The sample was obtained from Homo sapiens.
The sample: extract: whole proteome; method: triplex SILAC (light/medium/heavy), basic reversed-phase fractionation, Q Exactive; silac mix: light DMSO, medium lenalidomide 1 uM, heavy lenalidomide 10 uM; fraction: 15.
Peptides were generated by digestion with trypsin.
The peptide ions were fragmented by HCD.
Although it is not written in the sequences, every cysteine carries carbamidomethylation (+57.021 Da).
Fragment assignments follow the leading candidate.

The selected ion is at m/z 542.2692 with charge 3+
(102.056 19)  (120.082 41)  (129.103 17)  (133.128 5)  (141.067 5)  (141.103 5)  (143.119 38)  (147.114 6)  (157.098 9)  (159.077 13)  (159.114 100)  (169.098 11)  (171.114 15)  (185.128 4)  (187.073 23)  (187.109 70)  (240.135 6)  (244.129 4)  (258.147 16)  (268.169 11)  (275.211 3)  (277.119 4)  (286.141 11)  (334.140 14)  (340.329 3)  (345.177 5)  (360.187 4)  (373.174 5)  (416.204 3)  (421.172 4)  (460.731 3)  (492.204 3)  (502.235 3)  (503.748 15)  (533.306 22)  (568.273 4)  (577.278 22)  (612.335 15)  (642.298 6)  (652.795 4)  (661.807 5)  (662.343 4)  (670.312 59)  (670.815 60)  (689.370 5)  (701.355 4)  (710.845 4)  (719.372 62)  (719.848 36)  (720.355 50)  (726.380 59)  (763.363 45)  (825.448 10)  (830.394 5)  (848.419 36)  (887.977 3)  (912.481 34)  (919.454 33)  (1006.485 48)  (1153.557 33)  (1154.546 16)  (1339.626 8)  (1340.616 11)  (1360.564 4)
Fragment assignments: 102.06 -> immonium E, 120.08 -> immonium F, 129.10 -> y1-H2O, 141.07 -> int(SA-H2O), 147.11 -> y1, 157.10 -> int(VG), 159.08 -> int(SA), 159.11 -> a2, 169.10 -> b2-H2O, 187.07 -> int(GE), 187.11 -> b2, 244.13 -> int(SVG), 268.17 -> b3-H2O, 275.21 -> y2, 277.12 -> int(EF), 286.14 -> int(VGE), 334.14 -> int(GEF), 360.19 -> y7(2+), 373.17 -> int(SVGE), 421.17 -> int(GEFS), 503.75 -> y10(2+), 533.31 -> y5, 568.27 -> y11-H2O(2+), 577.28 -> y11(2+), 661.81 -> y13-NH3(2+), 662.34 -> y6, 670.31 -> y13(2+), 670.82 -> y13(2+)+i, 701.36 -> y7-H2O, 710.85 -> y14-H2O(2+), 719.37 -> y7, 719.85 -> y14(2+), 720.36 -> y14(2+)+i, 763.36 -> y15(2+), 830.39 -> y8-H2O, 848.42 -> y8, 919.45 -> y9, 1006.49 -> y10, 1153.56 -> y11, 1339.63 -> y13
Best match: VSVGEFSAEGEGNSKK
Confidence: high, 99%
Mods: none; Elemental formula: C68H109N19O27; Calculated monoisotopic mass: 1623.7740 Da; Mass error: +7.2 ppm; Matched intensity: 77%; Bond coverage: 12 of 15; Organism: Homo sapiens; Precursor neutral mass: 1623.786 Da; Order not shown by the fragments: G4-E5, G12-S14